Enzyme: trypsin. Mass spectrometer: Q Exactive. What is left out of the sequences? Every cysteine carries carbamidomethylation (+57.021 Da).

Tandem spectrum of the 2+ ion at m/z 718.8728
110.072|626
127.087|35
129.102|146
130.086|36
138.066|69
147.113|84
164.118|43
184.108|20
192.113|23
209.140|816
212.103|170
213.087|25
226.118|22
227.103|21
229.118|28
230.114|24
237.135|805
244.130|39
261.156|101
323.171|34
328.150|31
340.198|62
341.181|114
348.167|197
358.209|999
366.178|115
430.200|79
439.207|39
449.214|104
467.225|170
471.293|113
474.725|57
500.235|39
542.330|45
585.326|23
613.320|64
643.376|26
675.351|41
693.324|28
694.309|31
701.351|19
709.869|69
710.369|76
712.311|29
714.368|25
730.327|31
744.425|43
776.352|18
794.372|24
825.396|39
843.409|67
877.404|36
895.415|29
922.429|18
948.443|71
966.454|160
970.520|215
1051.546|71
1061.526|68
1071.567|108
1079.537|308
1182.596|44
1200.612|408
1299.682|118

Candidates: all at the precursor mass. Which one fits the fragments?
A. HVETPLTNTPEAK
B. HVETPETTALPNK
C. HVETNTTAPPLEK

B fits best. Matched b and y ions stand at 8 for A, 19 for B and 8 for C.

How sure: high
Labelled peaks: immonium H 110.072 | y(1)-H2O+ 129.102 | y(1)-NH3+ 130.086 | y(1)+ 147.113 | internal-PN-CO 184.108 | a(2)+ 209.140 | internal-PN 212.103 | internal-PE 227.103 | internal-VE 229.118 | b(2)+ 237.135 | y(2)-NH3+ 244.130 | y(2)+ 261.156 | internal-ETP 328.150 | y(3)-H2O+ 340.198 | y(3)-NH3+ 341.181 | b(3)-H2O+ 348.167 | y(3)+ 358.209 | b(3)+ 366.178 | b(8)-H2O++ 439.207 | b(4)-H2O+ 449.214 | b(4)+ 467.225 | y(4)+ 471.293 | b(9)-H2O++ 474.725 | internal-PETTA 500.235 | y(5)+ 542.330 | internal-PETTAL 613.320 | y(6)+ 643.376 | b(6)+ 693.324 | prec-H2O++ 709.869 | prec-H2O++ isotope 710.369 | y(7)+ 744.425 | b(7)-H2O+ 776.352 | b(7)+ 794.372 | b(8)-H2O+ 877.404 | b(8)+ 895.415 | b(9)-H2O+ 948.443 | b(9)+ 966.454 | y(9)+ 970.520 | a(10)+ 1051.546 | b(10)-H2O+ 1061.526 | y(10)+ 1071.567 | b(10)+ 1079.537 | y(11)-H2O+ 1182.596 | y(11)+ 1200.612 | y(12)+ 1299.682